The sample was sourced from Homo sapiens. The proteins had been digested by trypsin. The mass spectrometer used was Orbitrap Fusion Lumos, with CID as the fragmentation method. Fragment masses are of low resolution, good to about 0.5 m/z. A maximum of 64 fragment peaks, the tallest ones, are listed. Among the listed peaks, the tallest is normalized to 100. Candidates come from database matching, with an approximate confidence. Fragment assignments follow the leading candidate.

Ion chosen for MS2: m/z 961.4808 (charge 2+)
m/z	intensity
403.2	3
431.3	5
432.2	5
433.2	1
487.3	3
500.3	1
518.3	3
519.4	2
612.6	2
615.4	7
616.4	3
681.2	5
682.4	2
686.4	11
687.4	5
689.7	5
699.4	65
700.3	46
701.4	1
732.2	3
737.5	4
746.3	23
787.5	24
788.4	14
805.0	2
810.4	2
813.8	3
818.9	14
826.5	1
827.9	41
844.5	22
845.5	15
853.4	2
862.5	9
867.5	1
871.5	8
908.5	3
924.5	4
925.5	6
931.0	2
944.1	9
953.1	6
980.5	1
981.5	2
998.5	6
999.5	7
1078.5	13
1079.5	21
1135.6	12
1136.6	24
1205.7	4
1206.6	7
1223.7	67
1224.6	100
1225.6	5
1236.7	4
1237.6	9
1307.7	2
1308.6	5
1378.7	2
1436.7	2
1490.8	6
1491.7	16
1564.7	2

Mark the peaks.
ion	m/z
y(3)+	432.2
y(3)+ iso1	433.2
b(3)+	487.3
b(5)+	615.4
b(5)+ iso1	616.4
b(6)+	686.4
b(6)+ iso1	687.4
y(6)+	699.4
b(7)+	787.5
b(7)+ iso1	788.4
y(7)-NH3+	810.4
b(8)-H2O+	826.5
b(8)+	844.5
b(8)+ iso1	845.5
y(8)+	924.5
y(9)+	981.5
b(10)+	998.5
y(10)+	1078.5
y(11)+	1135.6
b(12)-H2O+	1205.7
b(12)-NH3+	1206.6
b(12)+	1223.7
y(12)+	1236.7
y(13)+	1307.7
y(14)+	1378.7
b(15)+	1490.8

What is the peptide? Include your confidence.
(tmt)-EGAGAATGPGPQPGLYSY
P(correct): 99%